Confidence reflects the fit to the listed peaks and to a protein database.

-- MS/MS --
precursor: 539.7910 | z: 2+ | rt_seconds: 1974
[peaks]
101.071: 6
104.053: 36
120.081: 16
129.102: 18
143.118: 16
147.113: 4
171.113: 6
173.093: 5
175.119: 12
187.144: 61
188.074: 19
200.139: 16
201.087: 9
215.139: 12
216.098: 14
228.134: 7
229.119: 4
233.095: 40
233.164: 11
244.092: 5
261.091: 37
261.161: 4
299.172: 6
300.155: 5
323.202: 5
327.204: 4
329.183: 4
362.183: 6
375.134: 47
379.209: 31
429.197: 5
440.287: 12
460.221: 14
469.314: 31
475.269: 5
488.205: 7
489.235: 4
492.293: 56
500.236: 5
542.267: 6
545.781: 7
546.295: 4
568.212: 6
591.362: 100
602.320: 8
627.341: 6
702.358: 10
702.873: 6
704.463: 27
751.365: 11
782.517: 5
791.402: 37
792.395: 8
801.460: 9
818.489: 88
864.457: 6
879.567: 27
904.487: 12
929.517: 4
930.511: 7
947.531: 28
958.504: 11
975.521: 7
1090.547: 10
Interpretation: MENIVIGFR, almost certain, 99%
Mods: none
Mass error: +3.1 ppm
Intensity explained: 56%
Observed mass: 1077.567 Da
Ions assigned: 104.053 immonium M | 120.081 immonium F | 143.118 int IG-CO | 171.113 int IG | 175.119 y1 | 200.139 int NI-CO | 228.134 int NI | 233.095 a2 | 244.092 int EN | 261.091 b2 | 327.204 int NIV | 362.183 y3-NH3 | 375.134 b3 | 379.209 y3 | 440.287 int NIVI | 475.269 y4-NH3 | 492.293 y4 | 591.362 y5 | 801.460 y7-NH3 | 818.489 y7 | 929.517 y8-H2O | 930.511 y8-NH3 | 947.531 y8
Further peaks fit a co-eluting peptide: SQILQGIPSLLPPKK, charge 3, m/z 540.34; its peaks: 147.113 y1 | 216.098 b2 | 329.183 b3 | 469.314 y4 | 782.517 y7 | 879.567 y8

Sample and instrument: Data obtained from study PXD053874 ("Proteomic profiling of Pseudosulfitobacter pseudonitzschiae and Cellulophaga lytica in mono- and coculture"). The study covers Cellulophaga lytica and Pseudosulfitobacter pseudonitzschiae. Recorded for this sample: material: cells from agar colonies; medium: RMAR agar (1.2% agar). Digested with trypsin. Measured on Orbitrap Exploris 480 (HCD).